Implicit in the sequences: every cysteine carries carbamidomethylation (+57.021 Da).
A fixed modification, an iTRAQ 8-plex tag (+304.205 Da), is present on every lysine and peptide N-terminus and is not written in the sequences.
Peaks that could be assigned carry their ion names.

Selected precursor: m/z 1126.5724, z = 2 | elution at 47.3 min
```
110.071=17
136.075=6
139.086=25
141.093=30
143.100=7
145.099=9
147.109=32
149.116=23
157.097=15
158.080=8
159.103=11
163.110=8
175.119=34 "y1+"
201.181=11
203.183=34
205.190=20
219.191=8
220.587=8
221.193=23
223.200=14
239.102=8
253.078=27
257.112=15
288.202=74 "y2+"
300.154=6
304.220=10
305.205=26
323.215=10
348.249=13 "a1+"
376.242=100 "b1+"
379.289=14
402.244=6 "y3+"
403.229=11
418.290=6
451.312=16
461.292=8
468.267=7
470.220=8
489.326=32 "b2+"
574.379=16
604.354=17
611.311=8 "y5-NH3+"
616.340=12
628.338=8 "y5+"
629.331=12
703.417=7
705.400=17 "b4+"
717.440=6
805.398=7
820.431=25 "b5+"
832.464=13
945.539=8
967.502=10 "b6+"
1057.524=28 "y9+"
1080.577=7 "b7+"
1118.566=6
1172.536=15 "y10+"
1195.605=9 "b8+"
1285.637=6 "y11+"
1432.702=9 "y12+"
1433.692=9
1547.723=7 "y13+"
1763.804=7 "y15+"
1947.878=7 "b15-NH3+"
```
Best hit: AITDDFIN[Deamidated]SEVNPENIR - 98%
Error: +1.2 ppm
Share of listed intensity explained: 42%
Source protein: glutamate carboxypeptidase II (C7M84_003149, A0A423TNU3)
Taxon: Penaeus vannamei
Neutral mass: 2251.130 Da

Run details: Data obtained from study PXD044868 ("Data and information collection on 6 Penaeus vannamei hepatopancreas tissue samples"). The analysed material came from Penaeus vannamei. The sample: material: hepatopancreas; treatment: white spot syndrome virus infection; time: 12 h post infection. Digestion was done with trypsin. The experiment used Q Exactive HF as its mass spectrometer.